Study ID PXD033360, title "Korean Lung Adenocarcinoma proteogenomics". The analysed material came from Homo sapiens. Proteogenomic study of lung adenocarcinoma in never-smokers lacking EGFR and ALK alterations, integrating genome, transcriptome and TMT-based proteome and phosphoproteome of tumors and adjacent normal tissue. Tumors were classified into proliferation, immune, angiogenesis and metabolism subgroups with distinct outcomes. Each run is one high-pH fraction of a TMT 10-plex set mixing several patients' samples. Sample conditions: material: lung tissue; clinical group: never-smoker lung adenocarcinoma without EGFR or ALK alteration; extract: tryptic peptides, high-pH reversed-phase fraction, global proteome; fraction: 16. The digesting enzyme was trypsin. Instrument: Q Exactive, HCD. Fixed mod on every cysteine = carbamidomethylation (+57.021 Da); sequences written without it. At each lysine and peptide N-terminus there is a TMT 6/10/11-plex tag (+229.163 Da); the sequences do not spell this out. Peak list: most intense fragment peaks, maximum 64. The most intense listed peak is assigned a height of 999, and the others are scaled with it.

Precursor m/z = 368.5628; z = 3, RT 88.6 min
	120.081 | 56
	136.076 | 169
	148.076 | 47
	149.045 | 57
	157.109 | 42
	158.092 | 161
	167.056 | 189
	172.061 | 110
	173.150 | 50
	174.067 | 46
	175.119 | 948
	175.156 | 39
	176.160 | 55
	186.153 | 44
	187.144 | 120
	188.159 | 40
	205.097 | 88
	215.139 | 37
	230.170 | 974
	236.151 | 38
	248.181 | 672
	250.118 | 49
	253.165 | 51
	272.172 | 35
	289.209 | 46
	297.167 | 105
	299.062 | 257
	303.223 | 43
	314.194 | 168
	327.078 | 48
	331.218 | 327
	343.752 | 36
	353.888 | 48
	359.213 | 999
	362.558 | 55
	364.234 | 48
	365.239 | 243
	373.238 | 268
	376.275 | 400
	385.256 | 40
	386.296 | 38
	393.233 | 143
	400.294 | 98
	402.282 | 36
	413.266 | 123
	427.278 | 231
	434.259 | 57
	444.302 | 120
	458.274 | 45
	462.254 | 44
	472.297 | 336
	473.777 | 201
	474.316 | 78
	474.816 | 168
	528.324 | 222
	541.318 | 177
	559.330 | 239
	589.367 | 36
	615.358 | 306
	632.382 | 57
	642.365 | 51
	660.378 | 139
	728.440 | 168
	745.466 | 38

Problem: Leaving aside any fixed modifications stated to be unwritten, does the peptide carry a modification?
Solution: No.

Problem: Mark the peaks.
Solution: 175.119 y1 +R, 331.218 y2 +R, 444.302 y3 +L, 632.382 y5 +ST, 745.466 y6 +L, 373.238 y6++, 359.213 b1 +E, 472.297 b2 +L, 559.330 b3 +S, 660.378 b4 +T, 157.109 y1-H2O, 158.092 y1-NH3, 314.194 y2-NH3, 427.278 y3-NH3, 528.324 y4-NH3, 615.358 y5-NH3, 728.440 y6-NH3, 364.234 y6-H2O++, 541.318 b3-H2O, 642.365 b4-H2O, 362.558 prec-H2O+++, 187.144 int. TL-CO, 215.139 int. TL, 458.274 int. STLR, 230.170 whole tag

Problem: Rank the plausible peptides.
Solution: ELSTLRR [0.99]